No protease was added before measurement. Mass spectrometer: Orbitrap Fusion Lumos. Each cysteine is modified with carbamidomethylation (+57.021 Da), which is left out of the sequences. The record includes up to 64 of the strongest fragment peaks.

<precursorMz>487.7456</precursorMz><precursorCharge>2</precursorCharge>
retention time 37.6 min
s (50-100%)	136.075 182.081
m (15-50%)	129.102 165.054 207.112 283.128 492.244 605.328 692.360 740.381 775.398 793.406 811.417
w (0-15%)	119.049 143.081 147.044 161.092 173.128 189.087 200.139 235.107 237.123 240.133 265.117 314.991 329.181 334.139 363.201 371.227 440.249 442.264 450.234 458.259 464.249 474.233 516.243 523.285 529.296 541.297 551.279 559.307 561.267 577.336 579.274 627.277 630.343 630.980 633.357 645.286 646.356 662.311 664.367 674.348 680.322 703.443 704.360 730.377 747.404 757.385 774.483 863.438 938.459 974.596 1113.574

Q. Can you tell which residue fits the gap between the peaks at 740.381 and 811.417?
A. The gap equals 71.036 and corresponds to alanine (A), which has a residue mass of 71.037.

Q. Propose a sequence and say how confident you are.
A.
#1 YAKEISTY (prob. 99%)

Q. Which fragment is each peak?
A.
- immonium Y, 136.075
- internal ST-CO, 161.092
- y1, 182.081
- internal ST, 189.087
- internal AK, 200.139
- a2, 207.112
- b2, 235.107
- y2-H2O, 265.117
- y2, 283.128
- internal AKE, 329.181
- b3, 363.201
- internal KEI, 371.227
- internal AKEI, 442.264
- internal KEIS, 458.259
- a4, 464.249
- b4-H2O, 474.233
- b4, 492.244
- a5, 577.336
- b5, 605.328
- a6, 664.367
- b6-H2O, 674.348
- b6, 692.360
- y6, 740.381
- b7-H2O, 775.398
- b7, 793.406
- y7, 811.417

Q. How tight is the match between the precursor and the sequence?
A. Calculation gives m/z 487.7451, hence an error of +1.0 ppm.

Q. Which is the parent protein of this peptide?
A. Plexin-B2 (PLXNB2, O15031, Homo sapiens), residues 1741 to 1748.

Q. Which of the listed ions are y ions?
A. y1, y2, y6 and y7.

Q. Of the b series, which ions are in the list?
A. b2, b3, b4, b5, b6 and b7.